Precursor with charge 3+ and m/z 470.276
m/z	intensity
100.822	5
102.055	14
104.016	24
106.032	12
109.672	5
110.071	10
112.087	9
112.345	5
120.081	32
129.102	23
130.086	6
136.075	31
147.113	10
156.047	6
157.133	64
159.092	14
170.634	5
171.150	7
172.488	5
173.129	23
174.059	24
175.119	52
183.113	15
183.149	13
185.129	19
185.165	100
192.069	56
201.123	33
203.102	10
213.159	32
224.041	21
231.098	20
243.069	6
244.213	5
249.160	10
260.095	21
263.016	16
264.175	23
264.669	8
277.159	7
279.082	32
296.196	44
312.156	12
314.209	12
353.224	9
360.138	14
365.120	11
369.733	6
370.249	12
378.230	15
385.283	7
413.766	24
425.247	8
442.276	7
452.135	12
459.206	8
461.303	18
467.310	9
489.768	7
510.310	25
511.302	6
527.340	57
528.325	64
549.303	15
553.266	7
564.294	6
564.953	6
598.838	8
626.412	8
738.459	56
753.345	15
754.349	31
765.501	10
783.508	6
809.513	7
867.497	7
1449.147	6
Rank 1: LVVTEEPIPQRK
Confidence: 0.99
Other possibilities: none
Mods: none
Calculated mass: 1407.8086 Da
Matched intensity: 28%
Bond coverage: 6 of 11
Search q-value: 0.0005
Protein match: Proliferation marker protein Ki-67 (Mki67, E9PVX6)
Organism: Mus musculus
Fragment assignments: a2 at 185.165, y4 at 528.325, y6 at 738.459, b2 at 213.159, y1-H2O at 129.102, y9++ at 549.303, internal TEE at 360.138, imm(E) at 102.055, y1 at 147.113, imm(R-NH3) at 112.087, y10++ at 598.838, y7-H2O++ at 425.247, internal VTEE at 459.206, y4++ at 264.669, y7 at 867.497, y8-H2O++ at 489.768, y6++ at 369.733, y4-NH3 at 511.302, y1-NH3 at 130.086

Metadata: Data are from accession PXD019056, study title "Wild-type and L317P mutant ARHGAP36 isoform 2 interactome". Sample source (organism): Mus musculus. Recorded for this sample: strain: NIH-3T3; material: fibroblast cells; treatment: retroviral transduction of ARHGAP36-LAP; time: 24 hours after transduction; medium: DMEM with 10% calf serum; extract: LAP tandem affinity purification (anti-GFP and S-protein beads), on-bead digest. The enzyme used for digestion was trypsin.